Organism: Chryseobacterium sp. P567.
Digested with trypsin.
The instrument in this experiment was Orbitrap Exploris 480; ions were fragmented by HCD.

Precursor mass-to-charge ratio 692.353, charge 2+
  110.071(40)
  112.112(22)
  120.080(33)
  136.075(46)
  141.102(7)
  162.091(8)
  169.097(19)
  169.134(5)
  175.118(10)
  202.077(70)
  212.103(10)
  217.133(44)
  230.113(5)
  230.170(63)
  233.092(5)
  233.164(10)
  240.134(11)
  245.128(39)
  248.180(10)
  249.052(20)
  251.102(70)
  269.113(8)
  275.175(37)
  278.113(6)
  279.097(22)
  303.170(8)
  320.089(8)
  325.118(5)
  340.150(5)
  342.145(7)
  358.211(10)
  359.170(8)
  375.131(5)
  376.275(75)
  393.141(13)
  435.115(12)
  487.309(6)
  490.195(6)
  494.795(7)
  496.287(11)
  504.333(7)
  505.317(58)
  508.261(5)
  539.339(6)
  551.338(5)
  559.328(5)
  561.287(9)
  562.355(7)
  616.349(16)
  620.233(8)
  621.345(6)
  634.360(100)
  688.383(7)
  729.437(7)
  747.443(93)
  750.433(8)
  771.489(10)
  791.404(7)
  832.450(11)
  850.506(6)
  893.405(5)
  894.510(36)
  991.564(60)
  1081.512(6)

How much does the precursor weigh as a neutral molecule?
Take the m/z, subtract 1.00728, multiply what remains by 2, and you get 1382.691 Da.

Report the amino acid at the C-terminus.
Lysine (K).

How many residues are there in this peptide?
Residues: 9.

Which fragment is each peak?
376.28 = y(1) +K(+229.16), 505.32 = y(2) +E, 634.36 = y(3) +E, 747.44 = y(4) +L, 894.51 = y(5) +F, 991.56 = y(6) +P, 496.29 = y(6)++, 279.10 = b(2) +DY, 393.14 = b(3) +N, 490.20 = b(4) +P, 487.31 = y(2)-H2O, 616.35 = y(3)-H2O, 729.44 = y(4)-H2O, 375.13 = b(3)-H2O, 620.23 = b(5)-NH3, 251.10 = a(2), 212.10 = internal-NP, 217.13 = internal-PF-CO, 245.13 = internal-PF, 278.11 = internal-YN, 358.21 = internal-PFL, 359.17 = internal-NPF, 120.08 = immonium F, 136.08 = immonium Y, 230.17 = intact tag

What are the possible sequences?
DYNPFLEEK(+229.16) (99%)